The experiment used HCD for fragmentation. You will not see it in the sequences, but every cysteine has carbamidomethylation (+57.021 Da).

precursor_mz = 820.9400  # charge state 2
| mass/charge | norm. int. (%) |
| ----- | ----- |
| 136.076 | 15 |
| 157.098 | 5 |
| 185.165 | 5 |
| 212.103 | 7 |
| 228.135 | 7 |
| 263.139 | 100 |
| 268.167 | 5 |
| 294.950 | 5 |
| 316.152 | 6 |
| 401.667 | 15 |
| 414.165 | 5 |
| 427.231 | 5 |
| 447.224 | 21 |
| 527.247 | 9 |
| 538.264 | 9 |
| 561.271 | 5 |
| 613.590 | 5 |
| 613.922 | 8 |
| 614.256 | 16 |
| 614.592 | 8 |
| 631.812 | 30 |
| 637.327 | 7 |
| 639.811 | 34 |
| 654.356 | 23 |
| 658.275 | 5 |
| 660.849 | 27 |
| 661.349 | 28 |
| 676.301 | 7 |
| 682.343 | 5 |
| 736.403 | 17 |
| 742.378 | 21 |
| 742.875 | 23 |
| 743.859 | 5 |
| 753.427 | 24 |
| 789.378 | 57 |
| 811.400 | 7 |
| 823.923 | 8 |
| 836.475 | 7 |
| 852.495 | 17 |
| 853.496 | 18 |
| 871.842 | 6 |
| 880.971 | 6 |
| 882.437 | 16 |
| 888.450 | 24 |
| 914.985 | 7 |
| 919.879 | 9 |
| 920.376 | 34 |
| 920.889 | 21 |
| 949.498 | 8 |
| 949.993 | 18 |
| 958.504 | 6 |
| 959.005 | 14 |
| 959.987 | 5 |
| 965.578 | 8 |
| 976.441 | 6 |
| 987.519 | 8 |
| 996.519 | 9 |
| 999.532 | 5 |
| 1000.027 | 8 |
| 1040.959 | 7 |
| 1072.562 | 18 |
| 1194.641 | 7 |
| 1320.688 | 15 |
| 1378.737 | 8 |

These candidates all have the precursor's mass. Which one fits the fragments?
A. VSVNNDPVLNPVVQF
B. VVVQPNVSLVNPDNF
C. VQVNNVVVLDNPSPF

C, which is VQVNNVVVLDNPSPF. Matches (b and y ions) = 0 for A, 0 for B and 14 for C.

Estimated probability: 0.99
Fragment ions:
  263.139 y2
  447.224 y4
  561.271 y5
  676.301 y6
  789.378 y7
  888.450 y8
  987.519 y9
  228.135 b2
  654.356 b6
  753.427 b7
  852.495 b8
  965.578 b9
  1194.641 b11
  1378.737 b13
  538.264 b5-NH3
  637.327 b6-NH3
  736.403 b7-NH3
  414.165 int DNPS
  427.231 int VNNV
  853.496 b8 isotope